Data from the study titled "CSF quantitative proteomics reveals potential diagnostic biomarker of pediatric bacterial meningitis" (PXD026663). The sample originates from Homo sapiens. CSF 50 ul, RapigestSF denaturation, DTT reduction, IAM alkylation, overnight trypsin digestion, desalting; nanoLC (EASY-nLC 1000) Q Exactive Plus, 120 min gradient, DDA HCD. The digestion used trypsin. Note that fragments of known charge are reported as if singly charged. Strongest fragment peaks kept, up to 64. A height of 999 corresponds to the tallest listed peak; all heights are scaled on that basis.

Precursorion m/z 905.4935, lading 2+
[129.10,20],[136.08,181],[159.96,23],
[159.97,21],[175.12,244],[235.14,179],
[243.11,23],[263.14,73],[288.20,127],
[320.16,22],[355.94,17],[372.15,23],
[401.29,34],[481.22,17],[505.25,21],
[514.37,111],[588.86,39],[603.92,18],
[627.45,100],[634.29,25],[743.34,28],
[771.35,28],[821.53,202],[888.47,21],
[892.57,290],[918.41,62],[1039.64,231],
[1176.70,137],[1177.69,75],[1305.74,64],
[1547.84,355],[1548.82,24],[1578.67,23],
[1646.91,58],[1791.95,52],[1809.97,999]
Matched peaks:
m/z 175.12: y1 +R
m/z 288.20: y2 +L
m/z 401.29: y3 +I
m/z 514.37: y4 +L
m/z 627.45: y5 +L
m/z 821.53: y6 +H[Carbamidomethyl]
m/z 892.57: y7 +A
m/z 1039.64: y8 +F
m/z 1176.70: y9 +H
m/z 588.86: y9 2+
m/z 1305.74: y10 +E
m/z 1547.84: y13 +GGQ
m/z 1646.91: y14 +V
m/z 263.14: b2 +YV
m/z 320.16: b3 +G
m/z 505.25: b5 +GQ
m/z 634.29: b6 +E
m/z 771.35: b7 +H
m/z 918.41: b8 +F
m/z 235.14: a2
m/z 743.34: a7
m/z 1809.97: precursor
m/z 243.11: internal-GGQ
m/z 372.15: internal-GGQE
m/z 136.08: imm(Y)
Proposed peptide: YVGGQEHFAH[Carbamidomethyl]LLILR
Conf.: 0.90
Cleavages seen: 13 of 14
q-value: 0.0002
Protein: Alpha-1-acid glycoprotein 1 (ORM1, P02763)
Taxon: Homo sapiens
Precursor neutral mass: 1808.972 Da
Order not shown by the fragments: G4-Q5